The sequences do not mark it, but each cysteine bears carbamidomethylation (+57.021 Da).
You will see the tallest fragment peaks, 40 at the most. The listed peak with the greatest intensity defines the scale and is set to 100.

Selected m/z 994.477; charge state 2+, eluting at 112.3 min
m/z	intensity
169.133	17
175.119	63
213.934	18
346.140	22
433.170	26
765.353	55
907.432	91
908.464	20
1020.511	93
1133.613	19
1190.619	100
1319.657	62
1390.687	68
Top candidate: FSESFAEGLIAAGEEFGAR
Assignment confidence: 0.90
Molecular formula: C89H130N22O30 | Theoretical neutral mass: 1986.9323 Da | Intensity explained: 89% | Precursor neutral mass: 1986.939 Da
Labelled peaks: 175.119 [y1], 346.140 [b3-H2O], 433.170 [b4-H2O], 765.353 [y7], 907.432 [y9], 1020.511 [y10], 1190.619 [y12], 1319.657 [y13], 1390.687 [y14]

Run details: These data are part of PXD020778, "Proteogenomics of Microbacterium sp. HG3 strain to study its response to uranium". Sample: Microbacterium sp. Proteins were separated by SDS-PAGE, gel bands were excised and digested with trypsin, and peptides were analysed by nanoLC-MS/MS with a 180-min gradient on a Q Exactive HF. Sample details: strain: HG3. Digestion of the proteins employed trypsin. Note that the instrument was Q Exactive HF.